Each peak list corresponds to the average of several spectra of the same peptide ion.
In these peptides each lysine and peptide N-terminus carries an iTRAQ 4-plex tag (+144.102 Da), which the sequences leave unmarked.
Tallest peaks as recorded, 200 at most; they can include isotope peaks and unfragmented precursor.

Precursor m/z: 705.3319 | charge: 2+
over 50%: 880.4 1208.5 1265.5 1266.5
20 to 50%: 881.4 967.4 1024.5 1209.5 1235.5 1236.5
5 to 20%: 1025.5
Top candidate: GPSGSPWYGSDR, strong, 90%
Modified residues: only the fixed ones
Formula: C59[13C]3H88N17[15N]O20
Residues the ladder does not order: P2-S3, P6-D11
Fragment matches: 880.4 (y7), 881.4 (y7 M+1), 967.4 (y8), 1024.5 (y9), 1025.5 (y9 M+1), 1208.5 (y11), 1209.5 (y11 M+1), 1235.5 (b11), 1236.5 (b11 M+1)

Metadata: Organism(s): Arabidopsis thaliana. Fragmentation used: CID. Expect fragment mass errors of up to 0.5 m/z.